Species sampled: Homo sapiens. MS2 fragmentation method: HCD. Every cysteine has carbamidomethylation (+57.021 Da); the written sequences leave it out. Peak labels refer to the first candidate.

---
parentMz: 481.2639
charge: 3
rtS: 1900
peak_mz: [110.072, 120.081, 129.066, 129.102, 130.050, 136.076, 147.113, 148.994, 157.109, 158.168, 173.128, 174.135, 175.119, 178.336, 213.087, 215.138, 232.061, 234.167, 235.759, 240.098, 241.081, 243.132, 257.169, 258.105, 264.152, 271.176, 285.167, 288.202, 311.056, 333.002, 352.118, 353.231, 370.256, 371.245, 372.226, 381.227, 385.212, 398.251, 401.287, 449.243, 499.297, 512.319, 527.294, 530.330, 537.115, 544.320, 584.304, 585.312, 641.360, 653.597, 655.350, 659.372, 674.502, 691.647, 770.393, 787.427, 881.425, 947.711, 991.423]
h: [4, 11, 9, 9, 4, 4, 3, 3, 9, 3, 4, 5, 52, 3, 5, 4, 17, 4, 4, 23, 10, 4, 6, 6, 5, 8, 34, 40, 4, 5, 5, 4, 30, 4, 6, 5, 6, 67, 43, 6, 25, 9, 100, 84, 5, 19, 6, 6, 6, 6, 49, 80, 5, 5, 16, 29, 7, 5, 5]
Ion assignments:
527.29	b4
530.33	y4
659.37	y5
398.25	b3
175.12	y1
655.35	b5
401.29	y3
288.20	y2
285.17	b2
370.26	a3
787.43	y6
499.30	a4
157.11	y1-H2O
512.32	y4-H2O
271.18	y2-NH3
641.36	y5-H2O
449.24	y7-H2O++
385.21	y6-H2O++
257.17	a2
264.15	b4++
381.23	b3-NH3
215.14	LE-CO internal
243.13	LE internal
Candidate: RQLEQQEEILR
Match probability: 99%
Share of listed intensity explained: 74%; Backbone bonds with an ion: 9 of 10; Protein's organism: Homo sapiens; Measured neutral mass: 1440.770 Da